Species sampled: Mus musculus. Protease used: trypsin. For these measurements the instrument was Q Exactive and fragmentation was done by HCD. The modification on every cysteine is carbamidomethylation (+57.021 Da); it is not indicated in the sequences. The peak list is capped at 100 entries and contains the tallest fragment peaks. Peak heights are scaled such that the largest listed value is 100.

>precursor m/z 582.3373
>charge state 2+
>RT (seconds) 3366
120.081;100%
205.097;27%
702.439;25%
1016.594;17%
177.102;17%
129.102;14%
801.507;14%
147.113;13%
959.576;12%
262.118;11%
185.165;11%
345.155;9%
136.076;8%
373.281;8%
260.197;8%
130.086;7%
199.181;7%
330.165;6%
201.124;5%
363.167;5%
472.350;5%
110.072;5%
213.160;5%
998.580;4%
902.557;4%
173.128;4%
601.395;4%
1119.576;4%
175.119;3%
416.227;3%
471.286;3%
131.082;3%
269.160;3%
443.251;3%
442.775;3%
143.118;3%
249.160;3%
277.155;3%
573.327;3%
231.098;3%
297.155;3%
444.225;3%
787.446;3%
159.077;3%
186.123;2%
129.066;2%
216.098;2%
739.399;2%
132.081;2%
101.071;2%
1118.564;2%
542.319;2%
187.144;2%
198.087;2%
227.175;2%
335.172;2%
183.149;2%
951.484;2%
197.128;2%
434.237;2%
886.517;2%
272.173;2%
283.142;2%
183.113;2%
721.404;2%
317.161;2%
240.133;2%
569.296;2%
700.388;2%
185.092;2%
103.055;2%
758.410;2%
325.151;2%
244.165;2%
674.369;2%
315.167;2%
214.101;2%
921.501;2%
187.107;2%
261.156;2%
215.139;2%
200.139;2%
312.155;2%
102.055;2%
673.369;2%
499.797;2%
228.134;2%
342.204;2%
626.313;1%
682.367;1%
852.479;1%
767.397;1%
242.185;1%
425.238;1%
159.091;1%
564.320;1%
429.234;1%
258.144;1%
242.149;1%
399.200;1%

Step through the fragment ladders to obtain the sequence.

Precursor m/z 582.3373, charge 2+, neutral mass 1162.660 Da.

y series, read from the C-terminus, starting from water plus a proton (19.018):
y1 147.113: +128.095 = K
y2 260.197: +113.084 = L/I
y3 373.281: +113.084 = L/I
y4 472.350: +99.069 = V
y5 601.395: +129.045 = E
y6 702.439: +101.044 = T
y7 801.507: +99.068 = V
y8 902.557: +101.050 = T
y9 959.576: +57.019 = G
y10 1016.594: +57.018 = G
Gap from the last y ion to MH+: 147.07 = F

b fragments, read from the N-terminus, starting with one proton (1.007):
b2 205.097: +204.090 = maybe F + G; order not shown
b3 262.118: +57.021 = G
b4 363.167: +101.049 = T

The matching sequence is FGGTVTEVLLK, which has a calculated mass of 1162.660 Da. The mass differences alone cannot distinguish L from I.

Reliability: confident
Fragment ions:
ion	m/z
imm E	102.055
imm F	120.081
y1-H2O+	129.102
y1-NH3+	130.086
GT-CO internal	131.082
y1+	147.113
GT internal	159.077
TV-CO internal	173.128
a2+	177.102
TV-H2O internal	183.113
VL-CO internal	185.165
GGT-H2O internal	198.087
LL-CO internal	199.181
TV internal	201.124
b2+	205.097
VL internal	213.160
GGT internal	216.098
LL internal	227.175
TE internal	231.098
GTV-H2O internal	240.133
y2-H2O+	242.185
GTV internal	258.144
y2+	260.197
b3+	262.118
VTE-H2O internal	312.155
GGTV internal	315.167
VTE internal	330.165
a4+	335.172
EVL internal	342.204
b4-H2O+	345.155
b4+	363.167
y3+	373.281
VTEV internal	429.234
y8-H2O++	442.775
TEVL internal	443.251
b5-H2O+	444.225
y9-H2O++	471.286
y4+	472.350
y10-H2O++	499.797
p-H2O++	573.327
y5+	601.395
y6+	702.439
y7+	801.507
y8+	902.557
y9+	959.576
y10-H2O+	998.580
y10+	1016.594